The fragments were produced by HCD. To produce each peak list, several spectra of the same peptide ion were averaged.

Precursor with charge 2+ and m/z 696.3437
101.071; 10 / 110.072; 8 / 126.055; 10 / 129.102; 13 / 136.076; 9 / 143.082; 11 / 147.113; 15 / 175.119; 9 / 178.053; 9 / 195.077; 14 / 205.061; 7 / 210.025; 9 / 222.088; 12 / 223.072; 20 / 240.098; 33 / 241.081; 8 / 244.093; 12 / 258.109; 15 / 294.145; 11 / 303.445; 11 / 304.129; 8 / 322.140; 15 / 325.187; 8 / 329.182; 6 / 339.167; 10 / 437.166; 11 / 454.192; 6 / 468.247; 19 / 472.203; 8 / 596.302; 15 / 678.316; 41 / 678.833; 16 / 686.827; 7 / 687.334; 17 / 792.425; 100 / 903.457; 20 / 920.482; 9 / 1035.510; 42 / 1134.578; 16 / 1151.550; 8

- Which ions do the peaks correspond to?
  {"147.11": "y1", "468.25": "y4", "596.30": "y5", "792.43": "y7", "920.48": "y8", "1035.51": "y9", "1134.58": "y10", "258.11": "b2", "472.20": "b4", "129.10": "y1-H2O", "903.46": "y8-NH3", "240.10": "b2-H2O", "241.08": "b2-NH3", "339.17": "b3-H2O", "454.19": "b4-H2O", "143.08": "a1", "329.18": "a3", "687.33": "parent-H2O 2+", "244.09": "int(DQ)", "304.13": "int(TGY-H2O)", "322.14": "int(TGY)", "325.19": "int(QPV)", "101.07": "imm(Q)", "136.08": "imm(Y)"}

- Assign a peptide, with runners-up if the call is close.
  (ac)-QSVDQPVQTGYK, probability 0.99

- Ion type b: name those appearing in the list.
  b2 and b4.